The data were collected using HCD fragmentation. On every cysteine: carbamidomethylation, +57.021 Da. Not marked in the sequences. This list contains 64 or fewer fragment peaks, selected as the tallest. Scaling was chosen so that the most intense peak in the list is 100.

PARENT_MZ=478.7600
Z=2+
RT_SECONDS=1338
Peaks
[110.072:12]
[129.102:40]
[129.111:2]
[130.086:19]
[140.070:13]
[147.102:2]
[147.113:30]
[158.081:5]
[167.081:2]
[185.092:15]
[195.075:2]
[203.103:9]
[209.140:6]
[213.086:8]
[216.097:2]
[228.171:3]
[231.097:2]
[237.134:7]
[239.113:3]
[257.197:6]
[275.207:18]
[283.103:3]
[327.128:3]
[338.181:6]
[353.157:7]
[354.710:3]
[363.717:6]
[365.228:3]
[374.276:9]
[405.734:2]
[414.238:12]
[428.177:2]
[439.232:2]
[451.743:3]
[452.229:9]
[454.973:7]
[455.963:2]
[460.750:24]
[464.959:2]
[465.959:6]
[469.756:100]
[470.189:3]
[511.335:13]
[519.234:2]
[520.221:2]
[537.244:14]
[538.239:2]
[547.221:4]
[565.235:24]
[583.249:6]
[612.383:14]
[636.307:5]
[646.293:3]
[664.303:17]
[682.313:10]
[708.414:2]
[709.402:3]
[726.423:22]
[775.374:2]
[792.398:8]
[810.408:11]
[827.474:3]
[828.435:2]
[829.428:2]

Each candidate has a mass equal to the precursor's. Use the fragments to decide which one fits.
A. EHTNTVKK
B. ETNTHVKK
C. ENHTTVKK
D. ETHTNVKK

B fits best. The b and y ions that match come to 8 for A, 13 for B, 8 for C and 11 for D.

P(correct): 99%
Fragment annotation: 110.072 -> Imm-H | 129.102 -> y1-H2O | 130.086 -> y1-NH3 | 147.113 -> y1 | 203.103 -> a2 | 209.140 -> int(HV-CO) | 213.086 -> b2-H2O | 216.097 -> int(TN) | 228.171 -> int(VK) | 231.097 -> b2 | 237.134 -> int(HV) | 239.113 -> int(TH) | 257.197 -> y2-H2O | 275.207 -> y2 | 327.128 -> b3-H2O | 338.181 -> int(THV) | 353.157 -> int(NTH) | 354.710 -> y6-H2O²⁺ | 363.717 -> y6²⁺ | 365.228 -> int(HVK) | 374.276 -> y3 | 414.238 -> y7²⁺ | 428.177 -> b4-H2O | 452.229 -> int(NTHV) | 469.756 -> prec-H2O²⁺ | 511.335 -> y4 | 565.235 -> b5-H2O | 583.249 -> b5 | 612.383 -> y5 | 664.303 -> b6-H2O | 682.313 -> b6 | 708.414 -> y6-H2O | 709.402 -> y6-NH3 | 726.423 -> y6 | 792.398 -> b7-H2O | 810.408 -> b7 | 827.474 -> y7